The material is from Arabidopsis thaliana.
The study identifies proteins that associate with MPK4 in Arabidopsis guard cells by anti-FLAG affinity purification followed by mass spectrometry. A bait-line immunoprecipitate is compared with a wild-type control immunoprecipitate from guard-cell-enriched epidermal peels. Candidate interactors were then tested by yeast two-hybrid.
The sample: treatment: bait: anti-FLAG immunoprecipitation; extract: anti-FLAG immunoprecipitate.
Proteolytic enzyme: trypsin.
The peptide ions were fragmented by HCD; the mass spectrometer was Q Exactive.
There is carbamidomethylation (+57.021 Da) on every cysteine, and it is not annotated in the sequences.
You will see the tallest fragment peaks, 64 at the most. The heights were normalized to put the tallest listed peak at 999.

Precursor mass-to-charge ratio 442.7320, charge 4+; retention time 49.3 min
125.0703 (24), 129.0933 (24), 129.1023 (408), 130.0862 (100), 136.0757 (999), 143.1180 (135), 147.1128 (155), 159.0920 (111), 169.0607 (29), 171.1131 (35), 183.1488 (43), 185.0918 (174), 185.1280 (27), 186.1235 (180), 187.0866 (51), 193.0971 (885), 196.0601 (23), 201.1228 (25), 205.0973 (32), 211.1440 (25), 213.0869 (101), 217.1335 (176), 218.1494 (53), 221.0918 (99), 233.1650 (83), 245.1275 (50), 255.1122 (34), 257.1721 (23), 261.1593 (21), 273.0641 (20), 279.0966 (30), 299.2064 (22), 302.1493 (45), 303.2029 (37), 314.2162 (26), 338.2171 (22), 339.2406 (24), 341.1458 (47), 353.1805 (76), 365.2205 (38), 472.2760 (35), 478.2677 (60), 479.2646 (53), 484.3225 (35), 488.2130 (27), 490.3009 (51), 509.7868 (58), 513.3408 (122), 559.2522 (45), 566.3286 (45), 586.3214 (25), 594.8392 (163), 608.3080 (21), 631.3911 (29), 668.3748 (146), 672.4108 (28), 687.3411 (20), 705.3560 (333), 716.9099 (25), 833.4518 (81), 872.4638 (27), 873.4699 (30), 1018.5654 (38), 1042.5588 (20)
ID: GYDPFGLGKKPENFAK - confident
PTMs: none
Elemental formula: C83H122N20O23
Calculated mass: 1766.8992 Da
Precursor error: -0.2 ppm
Cleavages seen: 13 of 15
Stretches of unproven order: G1-Y2, G8-K9
Matched peaks: Imm-Y at 136.0757, a2 at 193.0971, y1-H2O at 129.1023, y6 at 705.3560, internal GK at 186.1235, internal PF-CO at 217.1335, internal DP-CO at 185.0918, y11++ at 594.8392, y1 at 147.1128, y12++ at 668.3748, internal GL-CO at 143.1180, internal DP at 213.0869, y1-NH3 at 130.0862, b2 at 221.0918, y7 at 833.4518, y6++ at 353.1805, y13+++ at 478.2677, y9++ at 509.7868, y4 at 479.2646, y2 at 218.1494, internal PF at 245.1275, internal PEN at 341.1458, internal PENFA at 559.2522, internal PFG at 302.1493, y10++ at 566.3286, y3 at 365.2205, y9 at 1018.5654, y8-H2O++ at 472.2760, internal GL at 171.1131, internal FG at 205.0973, internal YD at 279.0966, internal PENF at 488.2130, internal GKK at 314.2162, y11-NH3++ at 586.3214, y2-NH3 at 201.1228, internal LGK at 299.2064, y5 at 608.3080, y6-H2O at 687.3411